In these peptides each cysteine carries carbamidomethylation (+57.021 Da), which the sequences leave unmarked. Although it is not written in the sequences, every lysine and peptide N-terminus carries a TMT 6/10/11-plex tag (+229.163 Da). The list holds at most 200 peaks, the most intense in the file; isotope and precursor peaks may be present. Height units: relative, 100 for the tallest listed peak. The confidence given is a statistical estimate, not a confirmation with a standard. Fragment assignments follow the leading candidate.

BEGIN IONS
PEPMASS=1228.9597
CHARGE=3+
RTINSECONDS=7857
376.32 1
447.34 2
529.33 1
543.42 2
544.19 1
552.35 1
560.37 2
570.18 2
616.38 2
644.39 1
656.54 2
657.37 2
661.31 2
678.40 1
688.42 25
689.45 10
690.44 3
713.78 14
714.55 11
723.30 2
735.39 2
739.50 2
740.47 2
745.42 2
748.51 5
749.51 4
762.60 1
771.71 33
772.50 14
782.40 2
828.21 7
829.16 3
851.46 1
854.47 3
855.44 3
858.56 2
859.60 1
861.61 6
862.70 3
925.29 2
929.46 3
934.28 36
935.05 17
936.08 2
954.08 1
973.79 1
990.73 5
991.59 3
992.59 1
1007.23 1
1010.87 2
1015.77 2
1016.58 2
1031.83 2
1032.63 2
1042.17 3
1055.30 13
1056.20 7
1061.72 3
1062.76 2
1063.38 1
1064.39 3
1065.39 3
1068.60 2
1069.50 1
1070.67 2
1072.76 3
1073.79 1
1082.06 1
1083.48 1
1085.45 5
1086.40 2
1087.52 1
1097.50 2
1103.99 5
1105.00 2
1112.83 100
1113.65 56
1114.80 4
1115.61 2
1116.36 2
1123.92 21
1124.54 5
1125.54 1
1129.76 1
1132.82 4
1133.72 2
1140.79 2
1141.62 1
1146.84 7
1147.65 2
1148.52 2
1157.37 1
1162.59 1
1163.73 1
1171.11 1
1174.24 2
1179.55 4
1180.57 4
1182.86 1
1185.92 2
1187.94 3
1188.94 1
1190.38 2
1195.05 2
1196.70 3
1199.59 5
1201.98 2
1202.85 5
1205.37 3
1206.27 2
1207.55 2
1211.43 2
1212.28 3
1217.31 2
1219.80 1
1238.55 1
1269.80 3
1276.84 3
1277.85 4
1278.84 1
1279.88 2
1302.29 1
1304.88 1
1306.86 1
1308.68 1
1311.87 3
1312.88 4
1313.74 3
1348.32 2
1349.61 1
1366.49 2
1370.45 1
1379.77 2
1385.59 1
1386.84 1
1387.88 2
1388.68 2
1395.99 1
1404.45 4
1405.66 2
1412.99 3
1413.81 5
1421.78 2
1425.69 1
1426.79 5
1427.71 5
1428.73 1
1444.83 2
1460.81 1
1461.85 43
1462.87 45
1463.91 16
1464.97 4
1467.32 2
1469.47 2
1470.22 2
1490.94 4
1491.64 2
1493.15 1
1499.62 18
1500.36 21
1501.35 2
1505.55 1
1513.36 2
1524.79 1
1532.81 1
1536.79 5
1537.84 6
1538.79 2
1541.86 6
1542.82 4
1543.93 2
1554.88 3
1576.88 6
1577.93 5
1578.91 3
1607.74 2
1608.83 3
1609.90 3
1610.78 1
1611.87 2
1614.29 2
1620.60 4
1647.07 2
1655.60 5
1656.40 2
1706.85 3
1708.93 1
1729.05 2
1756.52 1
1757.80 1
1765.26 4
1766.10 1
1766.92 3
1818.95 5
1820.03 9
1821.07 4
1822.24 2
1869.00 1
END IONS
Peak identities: y2 (447.34), y5 (748.51), y6 (861.61), y8 (1061.72), y9 (1132.82), y11 (1276.84), y13 (1461.85), y14 (1576.88), y16 (1818.95), y19²⁺ (1072.76), y27²⁺ (1499.62), b6 (688.42), b9 (929.46), b12 (1311.87), b13 (1426.79), b13²⁺ (713.78), b14 (1541.86), b14²⁺ (771.71), b17²⁺ (934.28), b19²⁺ (1055.30), b20²⁺ (1112.83), b26²⁺ (1348.32), y13-NH3 (1444.83), b6 iso1 (689.45), y6 iso1 (862.70), y8 iso1 (1062.76), y9 iso1 (1133.72), b13 iso1 (1427.71), b14 iso1 (1542.82), y14 iso1 (1577.93)
Likeliest peptide: TGAGGDGLARPEDDLPDLEN(deam)GQGSAAEISTIAK [98%]
Elemental formula: C149[13C]8H256N40[15N]2O59 | Monoisotopic mass: 3683.8532 Da | Explained intensity: 39% | Bonds covered: 15 of 32 | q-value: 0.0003 | From protein: Protein phosphatase 1 regulatory subunit 29 (ELFN2, Q5R3F8) | Taxon: Homo sapiens | Observed mass: 3683.857 Da | Residues the ladder does not order: T1-D6, G7-A9, R10-E12, L15-D17, L18-E19, G21-Q22, G23-S24, S29-I31, A32-K33

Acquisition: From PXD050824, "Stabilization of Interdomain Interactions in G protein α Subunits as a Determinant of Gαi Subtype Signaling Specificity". This sample is of Homo sapiens origin. Digestion protease: trypsin. For these measurements the instrument was Orbitrap Fusion and fragmentation was done by CID. Fragment masses are of low resolution, good to about 0.5 m/z.